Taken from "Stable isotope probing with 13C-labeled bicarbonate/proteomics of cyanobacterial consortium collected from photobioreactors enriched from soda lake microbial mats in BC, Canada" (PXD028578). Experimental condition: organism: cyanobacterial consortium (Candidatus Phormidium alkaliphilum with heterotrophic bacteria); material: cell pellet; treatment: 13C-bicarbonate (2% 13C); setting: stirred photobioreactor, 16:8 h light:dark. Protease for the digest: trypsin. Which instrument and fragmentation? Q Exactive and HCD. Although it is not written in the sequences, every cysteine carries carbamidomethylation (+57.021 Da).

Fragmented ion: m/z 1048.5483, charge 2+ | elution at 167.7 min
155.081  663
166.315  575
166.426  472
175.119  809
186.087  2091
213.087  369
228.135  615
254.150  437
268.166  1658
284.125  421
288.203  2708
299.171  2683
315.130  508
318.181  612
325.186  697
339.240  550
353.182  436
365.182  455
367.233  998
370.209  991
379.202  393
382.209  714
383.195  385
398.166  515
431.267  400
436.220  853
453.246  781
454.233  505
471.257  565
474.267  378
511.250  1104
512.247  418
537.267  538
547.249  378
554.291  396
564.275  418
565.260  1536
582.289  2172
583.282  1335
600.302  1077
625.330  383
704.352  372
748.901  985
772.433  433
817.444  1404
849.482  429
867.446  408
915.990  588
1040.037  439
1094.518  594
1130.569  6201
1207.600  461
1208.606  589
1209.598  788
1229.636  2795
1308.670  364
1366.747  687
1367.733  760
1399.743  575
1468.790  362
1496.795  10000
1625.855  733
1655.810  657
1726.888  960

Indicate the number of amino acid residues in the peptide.
20 residues long.

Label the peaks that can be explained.
y1 +R at 175.119, y2 +L at 288.203, y4 +AD at 474.267, y6 +TE at 704.352, y7 +L at 817.444, y10 +PTD at 1130.569, y11 +V at 1229.636, y13 +GI at 1399.743, y14 +P at 1496.795, y14++ at 748.901, y16 +TE at 1726.888, b2 +AN at 186.087, b3 +L at 299.171, b4 +A at 370.209, b5 +T at 471.257, b6 +E at 600.302, b4-NH3 at 353.182, b5-H2O at 453.246, b5-NH3 at 454.233, b6-H2O at 582.289, precursor-NH3++ at 1040.037, int(PG) at 155.081, int(NL) at 228.135, int(PGI) at 268.166, int(EPG) at 284.125, int(PGIV) at 367.233

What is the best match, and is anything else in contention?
{"ANLATEPGIVPTDLTEADLR": "firm, 99%"}

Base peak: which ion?
The signal at m/z 1496.795 corresponds to y14, namely the last 14 residues (PGIVPTDLTEADLR), charge 1+.

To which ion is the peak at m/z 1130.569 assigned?
What appears at m/z 1130.569 is y10, namely the last 10 residues (PTDLTEADLR), charge 1+.

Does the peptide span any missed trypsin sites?
No missed cleavages.